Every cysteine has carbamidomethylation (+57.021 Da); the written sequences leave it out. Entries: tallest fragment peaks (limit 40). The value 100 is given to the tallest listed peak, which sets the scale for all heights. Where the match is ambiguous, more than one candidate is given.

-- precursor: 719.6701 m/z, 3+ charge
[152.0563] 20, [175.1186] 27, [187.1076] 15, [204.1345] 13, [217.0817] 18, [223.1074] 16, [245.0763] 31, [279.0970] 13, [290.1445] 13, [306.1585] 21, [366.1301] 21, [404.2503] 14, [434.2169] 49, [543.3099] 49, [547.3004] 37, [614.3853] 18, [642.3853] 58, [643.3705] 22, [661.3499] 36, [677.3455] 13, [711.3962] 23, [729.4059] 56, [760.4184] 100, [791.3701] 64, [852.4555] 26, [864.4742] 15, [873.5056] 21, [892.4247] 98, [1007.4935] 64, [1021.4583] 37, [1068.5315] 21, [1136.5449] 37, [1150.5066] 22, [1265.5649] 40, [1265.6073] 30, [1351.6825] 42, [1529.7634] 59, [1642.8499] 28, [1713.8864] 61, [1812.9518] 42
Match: RCLIVSYDEETDEIQMR
Posterior probability: 0.99
PTMs: only the fixed ones; Elemental formula: C89H145N25O33S2; Error: +0.3 ppm; Explained intensity: 49%; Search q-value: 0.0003; Protein match: Brix domain-containing protein (lpd-6, O44991); Location: 207-223; Order taken from the database: R1-I4, V5-S6, Y7-D8, D12-E13
Peak identities: 175.1186 = y1, 187.1076 = internal-VS, 217.0817 = internal-TD, 245.0763 = internal-DE, 279.0970 = internal-YD, 306.1585 = y2, 366.1301 = internal-SYD, 434.2169 = y3, 543.3099 = b4, 547.3004 = y4, 711.3962 = b6-H2O, 729.4059 = b6, 791.3701 = y6, 892.4247 = y7, 1007.4935 = b8, 1021.4583 = y8, 1136.5449 = b9, 1150.5066 = y9

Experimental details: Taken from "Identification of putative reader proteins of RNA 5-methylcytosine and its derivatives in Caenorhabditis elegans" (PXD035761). Sample: Caenorhabditis elegans. Recorded for this sample: material: whole worm lysate, RNA bait pulldown; time: gravid adult; medium: NGM plates with E. coli HB101. Digestion was done with trypsin. Note that the instrument was Q Exactive. Fragment m/z values are singly charged equivalents where a charge could be assigned, and as recorded otherwise.